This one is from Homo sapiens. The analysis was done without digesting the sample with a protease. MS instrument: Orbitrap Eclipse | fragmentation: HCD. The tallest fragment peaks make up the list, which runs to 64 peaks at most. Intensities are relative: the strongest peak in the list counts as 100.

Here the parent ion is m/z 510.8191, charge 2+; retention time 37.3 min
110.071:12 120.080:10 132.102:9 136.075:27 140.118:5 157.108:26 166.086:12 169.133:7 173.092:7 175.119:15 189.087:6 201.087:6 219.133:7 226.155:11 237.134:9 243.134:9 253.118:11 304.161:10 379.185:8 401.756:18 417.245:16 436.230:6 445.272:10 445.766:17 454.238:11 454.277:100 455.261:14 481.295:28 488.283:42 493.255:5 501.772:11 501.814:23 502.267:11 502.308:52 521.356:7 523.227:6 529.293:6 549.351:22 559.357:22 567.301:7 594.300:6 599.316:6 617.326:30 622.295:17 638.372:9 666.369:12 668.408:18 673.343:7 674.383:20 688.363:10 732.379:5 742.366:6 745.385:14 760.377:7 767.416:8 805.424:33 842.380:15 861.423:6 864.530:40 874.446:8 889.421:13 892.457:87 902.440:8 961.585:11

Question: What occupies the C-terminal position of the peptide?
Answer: It is leucine or isoleucine (L/I).

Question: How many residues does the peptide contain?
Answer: 9 residues long.

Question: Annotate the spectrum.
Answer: 132.102: y1; 219.133: y2; 237.134: b2-NH3; 401.756: b7++; 445.272: b8++; 454.277: y4-H2O; 455.261: y4-NH3; 501.814: parent-H2O++; 502.308: parent-NH3++; 521.356: a5; 549.351: b5; 668.408: y6; 864.530: y8

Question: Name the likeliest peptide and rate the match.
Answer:
* RPVPVPRSL, very strong

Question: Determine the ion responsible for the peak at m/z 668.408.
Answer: That peak, m/z 668.408, is y6: the last 6 residues (PVPRSL), charge 1+.

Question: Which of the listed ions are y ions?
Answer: y1, y2, y6 and y8.